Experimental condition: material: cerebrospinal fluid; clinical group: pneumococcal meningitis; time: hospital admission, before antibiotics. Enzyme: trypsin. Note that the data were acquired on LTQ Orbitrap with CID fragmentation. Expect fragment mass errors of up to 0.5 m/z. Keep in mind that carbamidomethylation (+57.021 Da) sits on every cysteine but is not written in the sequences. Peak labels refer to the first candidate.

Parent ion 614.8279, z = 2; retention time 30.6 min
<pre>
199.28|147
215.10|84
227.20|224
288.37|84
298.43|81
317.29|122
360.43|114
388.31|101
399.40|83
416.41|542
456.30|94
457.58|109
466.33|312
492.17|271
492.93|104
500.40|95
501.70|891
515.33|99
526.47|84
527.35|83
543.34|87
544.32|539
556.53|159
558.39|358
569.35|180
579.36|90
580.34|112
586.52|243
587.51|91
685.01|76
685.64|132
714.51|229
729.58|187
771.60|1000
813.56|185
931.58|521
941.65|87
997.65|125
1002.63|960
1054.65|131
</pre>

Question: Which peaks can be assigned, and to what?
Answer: 288.37 [y2]; 416.41 [y4]; 544.32 [y5]; 714.51 [y7]; 771.60 [y8]; 931.58 [y9]; 466.33 [y9 2+]; 1002.63 [y10]; 501.70 [y10 2+]; 558.39 [y11 2+]; 227.20 [b2]; 298.43 [b3]; 515.33 [b5]; 813.56 [b8]; 941.65 [b10]; 1054.65 [b11]; 399.40 [y4-NH3]; 526.47 [y5-H2O]; 199.28 [a2]

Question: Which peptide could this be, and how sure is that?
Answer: LLACGVAQGALR - confident, 98%

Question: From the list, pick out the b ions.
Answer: b2, b3, b5, b8, b10 and b11.

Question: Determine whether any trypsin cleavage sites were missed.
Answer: The peptide contains none.